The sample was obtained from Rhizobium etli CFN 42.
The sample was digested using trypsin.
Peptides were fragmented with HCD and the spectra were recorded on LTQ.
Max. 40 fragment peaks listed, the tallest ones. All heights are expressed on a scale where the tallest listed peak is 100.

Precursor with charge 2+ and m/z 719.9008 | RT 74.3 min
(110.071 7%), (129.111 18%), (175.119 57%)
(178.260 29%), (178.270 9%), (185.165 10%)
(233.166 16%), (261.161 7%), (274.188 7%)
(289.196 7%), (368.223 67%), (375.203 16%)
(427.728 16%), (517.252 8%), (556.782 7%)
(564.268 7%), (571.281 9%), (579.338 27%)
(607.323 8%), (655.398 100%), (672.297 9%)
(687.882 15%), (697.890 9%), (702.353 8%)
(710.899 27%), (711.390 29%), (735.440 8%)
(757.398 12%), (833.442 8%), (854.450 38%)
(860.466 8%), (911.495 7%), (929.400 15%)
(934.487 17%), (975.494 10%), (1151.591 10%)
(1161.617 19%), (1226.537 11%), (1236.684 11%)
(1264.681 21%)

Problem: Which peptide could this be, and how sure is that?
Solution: IFNLTDRPGHLR, very strong

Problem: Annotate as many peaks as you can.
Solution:
imm. H	110.071
y1	175.119
a2	233.166
b2	261.161
y6(2+)	368.223
b3	375.203
y5	579.338
parent-H2O(2+)	710.899
parent-NH3(2+)	711.390
y6	735.440
y7-NH3	833.442
b7	860.466
y8-NH3	934.487
b10	1151.591
y10-NH3	1161.617
a11	1236.684
b11	1264.681
Likely co-fragmented peptide: RDDDAVAADMTAAPPAASQQR [z=3] - b6 672.297, y7 757.398, y8 854.450, b9 929.400